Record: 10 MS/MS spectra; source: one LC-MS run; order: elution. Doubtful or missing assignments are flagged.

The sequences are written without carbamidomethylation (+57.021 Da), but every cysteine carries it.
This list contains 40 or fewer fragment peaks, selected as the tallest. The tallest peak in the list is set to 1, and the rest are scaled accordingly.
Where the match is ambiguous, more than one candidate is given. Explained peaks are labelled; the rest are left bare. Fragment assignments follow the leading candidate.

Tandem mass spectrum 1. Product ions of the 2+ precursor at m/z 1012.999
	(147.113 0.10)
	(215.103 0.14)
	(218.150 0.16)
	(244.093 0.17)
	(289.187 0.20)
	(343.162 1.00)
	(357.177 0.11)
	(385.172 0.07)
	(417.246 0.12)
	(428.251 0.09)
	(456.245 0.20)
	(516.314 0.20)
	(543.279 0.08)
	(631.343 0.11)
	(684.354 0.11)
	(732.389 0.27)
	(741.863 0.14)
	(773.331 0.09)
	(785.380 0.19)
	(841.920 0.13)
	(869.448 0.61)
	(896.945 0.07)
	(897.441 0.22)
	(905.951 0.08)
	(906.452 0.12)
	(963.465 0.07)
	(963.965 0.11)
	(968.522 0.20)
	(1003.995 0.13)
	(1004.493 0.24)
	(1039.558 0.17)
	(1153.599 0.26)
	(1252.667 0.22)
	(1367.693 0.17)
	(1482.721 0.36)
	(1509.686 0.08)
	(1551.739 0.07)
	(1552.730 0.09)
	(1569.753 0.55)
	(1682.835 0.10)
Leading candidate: not identified

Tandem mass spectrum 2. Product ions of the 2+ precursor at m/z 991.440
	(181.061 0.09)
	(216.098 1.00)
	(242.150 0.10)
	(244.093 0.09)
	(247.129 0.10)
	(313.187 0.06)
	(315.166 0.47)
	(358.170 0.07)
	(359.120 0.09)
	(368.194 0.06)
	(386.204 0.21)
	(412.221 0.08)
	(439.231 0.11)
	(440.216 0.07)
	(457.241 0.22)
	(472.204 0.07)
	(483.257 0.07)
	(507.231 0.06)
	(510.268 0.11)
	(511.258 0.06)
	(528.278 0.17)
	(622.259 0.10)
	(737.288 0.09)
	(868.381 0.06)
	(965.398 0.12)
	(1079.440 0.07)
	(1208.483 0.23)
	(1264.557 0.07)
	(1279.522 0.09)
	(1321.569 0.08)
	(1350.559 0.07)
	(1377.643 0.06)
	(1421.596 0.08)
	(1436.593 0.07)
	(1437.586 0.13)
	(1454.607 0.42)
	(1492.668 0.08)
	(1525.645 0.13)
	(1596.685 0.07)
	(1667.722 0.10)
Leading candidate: no confident match

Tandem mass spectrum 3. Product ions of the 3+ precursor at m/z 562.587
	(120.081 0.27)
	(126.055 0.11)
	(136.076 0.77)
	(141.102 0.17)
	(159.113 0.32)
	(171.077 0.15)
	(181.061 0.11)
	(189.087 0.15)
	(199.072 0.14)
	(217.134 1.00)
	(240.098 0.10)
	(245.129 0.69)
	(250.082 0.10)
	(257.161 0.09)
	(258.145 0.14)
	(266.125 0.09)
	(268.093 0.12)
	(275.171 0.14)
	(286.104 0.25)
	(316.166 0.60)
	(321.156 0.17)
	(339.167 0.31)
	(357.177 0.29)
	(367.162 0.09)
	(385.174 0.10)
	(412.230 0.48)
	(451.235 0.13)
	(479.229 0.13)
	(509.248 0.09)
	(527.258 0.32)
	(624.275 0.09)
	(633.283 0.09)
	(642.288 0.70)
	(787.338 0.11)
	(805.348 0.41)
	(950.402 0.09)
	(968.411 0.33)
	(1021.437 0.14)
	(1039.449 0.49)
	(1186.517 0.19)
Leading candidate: no peptide assigned

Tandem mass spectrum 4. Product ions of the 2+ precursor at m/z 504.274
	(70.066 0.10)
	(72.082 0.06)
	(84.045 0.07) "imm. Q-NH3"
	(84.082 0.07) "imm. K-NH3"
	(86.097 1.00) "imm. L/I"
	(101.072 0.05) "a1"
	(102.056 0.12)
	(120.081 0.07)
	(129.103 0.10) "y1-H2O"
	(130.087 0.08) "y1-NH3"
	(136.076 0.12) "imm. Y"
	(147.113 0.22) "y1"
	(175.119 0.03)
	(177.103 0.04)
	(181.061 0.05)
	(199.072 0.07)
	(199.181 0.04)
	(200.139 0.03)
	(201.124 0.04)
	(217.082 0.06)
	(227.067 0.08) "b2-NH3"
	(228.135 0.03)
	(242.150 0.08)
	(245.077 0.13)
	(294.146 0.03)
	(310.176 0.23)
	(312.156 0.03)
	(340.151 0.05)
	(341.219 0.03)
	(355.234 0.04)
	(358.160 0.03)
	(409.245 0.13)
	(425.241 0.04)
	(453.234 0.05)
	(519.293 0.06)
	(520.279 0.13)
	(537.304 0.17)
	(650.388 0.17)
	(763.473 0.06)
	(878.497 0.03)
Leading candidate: QDYIDILK
P(correct): 0.60
Also possible: EDQIYVIK - 0.20
Different peptides fit this precursor.

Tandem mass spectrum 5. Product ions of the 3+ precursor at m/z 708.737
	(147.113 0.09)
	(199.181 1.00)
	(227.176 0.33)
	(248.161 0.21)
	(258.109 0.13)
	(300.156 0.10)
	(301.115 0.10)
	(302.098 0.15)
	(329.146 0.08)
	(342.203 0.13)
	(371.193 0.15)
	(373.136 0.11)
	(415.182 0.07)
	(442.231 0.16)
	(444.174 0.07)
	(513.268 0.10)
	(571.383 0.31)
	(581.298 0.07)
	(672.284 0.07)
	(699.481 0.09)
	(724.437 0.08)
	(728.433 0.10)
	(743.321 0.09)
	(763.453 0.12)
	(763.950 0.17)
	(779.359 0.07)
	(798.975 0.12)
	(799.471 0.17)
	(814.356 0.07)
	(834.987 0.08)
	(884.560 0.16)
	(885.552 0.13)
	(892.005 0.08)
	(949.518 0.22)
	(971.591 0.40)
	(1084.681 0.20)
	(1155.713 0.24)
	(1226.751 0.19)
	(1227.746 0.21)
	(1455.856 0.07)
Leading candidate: none found

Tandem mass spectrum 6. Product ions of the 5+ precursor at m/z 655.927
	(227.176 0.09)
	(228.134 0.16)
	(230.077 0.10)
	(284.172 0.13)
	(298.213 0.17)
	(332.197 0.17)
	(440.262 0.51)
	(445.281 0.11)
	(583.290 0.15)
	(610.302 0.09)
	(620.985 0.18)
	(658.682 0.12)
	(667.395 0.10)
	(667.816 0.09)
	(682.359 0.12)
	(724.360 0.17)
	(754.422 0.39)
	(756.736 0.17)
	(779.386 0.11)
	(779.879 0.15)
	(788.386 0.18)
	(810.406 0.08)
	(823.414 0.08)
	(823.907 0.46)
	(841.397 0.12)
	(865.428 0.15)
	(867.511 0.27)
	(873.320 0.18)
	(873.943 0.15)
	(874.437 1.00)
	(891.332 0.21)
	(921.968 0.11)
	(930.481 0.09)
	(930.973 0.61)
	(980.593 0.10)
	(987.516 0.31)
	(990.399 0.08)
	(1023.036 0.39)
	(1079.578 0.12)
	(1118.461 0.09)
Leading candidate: unknown

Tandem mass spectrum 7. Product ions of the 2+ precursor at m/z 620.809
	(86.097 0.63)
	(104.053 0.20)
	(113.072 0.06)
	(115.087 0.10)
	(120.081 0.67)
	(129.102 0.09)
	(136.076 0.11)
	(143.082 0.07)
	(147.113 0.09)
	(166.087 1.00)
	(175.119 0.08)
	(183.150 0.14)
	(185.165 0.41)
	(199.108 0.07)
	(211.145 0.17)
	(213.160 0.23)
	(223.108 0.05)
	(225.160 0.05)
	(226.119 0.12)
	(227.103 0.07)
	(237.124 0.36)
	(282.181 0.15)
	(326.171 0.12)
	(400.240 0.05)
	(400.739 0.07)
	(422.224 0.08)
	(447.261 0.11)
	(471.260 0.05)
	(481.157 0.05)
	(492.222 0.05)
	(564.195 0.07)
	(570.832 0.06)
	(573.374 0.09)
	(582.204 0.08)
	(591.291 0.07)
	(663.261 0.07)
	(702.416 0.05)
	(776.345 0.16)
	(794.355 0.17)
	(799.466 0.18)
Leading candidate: no reliable match

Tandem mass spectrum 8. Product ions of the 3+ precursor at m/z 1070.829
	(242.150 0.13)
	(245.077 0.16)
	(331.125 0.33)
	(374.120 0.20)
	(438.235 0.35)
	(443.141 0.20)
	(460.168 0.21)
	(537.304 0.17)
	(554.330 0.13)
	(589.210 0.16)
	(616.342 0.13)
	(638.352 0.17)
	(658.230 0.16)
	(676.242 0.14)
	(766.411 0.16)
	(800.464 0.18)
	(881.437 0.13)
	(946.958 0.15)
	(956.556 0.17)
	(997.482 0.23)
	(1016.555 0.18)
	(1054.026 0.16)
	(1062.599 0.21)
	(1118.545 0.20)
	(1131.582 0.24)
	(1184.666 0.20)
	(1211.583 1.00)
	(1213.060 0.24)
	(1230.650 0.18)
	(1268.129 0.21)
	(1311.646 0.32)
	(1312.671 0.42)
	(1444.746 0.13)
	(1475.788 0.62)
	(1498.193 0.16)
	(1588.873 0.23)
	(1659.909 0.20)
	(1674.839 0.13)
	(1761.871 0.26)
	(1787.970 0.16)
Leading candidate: unidentified

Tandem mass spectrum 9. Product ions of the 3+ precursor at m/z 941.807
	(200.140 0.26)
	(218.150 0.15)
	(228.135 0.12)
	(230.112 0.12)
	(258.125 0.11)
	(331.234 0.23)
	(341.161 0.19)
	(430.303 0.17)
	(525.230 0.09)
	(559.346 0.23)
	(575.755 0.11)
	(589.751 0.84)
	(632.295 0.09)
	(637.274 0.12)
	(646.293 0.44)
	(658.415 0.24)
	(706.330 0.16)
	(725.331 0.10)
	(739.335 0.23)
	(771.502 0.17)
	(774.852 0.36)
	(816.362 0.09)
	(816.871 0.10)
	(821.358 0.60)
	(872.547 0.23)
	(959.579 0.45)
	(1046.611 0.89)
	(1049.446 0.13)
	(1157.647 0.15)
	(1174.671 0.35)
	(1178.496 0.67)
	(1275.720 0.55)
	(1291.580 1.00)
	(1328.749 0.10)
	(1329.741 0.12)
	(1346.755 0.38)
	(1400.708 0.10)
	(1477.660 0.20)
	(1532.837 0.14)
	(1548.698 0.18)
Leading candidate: none found

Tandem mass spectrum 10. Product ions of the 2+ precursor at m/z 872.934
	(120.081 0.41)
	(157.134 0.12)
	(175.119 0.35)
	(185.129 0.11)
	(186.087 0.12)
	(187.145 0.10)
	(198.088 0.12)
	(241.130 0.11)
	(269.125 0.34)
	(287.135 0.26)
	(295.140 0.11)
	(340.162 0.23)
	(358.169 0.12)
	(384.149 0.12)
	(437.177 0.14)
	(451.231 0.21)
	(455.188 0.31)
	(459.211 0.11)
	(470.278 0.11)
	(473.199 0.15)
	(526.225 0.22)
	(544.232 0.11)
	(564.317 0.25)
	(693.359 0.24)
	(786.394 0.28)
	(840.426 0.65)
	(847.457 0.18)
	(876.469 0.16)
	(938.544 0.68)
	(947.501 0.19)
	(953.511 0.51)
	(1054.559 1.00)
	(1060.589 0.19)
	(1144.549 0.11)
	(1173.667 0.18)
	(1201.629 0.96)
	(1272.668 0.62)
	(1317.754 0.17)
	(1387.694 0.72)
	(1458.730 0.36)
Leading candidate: none found

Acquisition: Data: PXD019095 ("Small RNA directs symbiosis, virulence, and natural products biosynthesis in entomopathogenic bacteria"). The analysed material came from Photorhabdus laumondii. The enzyme used for digestion was trypsin. Which instrument? Q Exactive.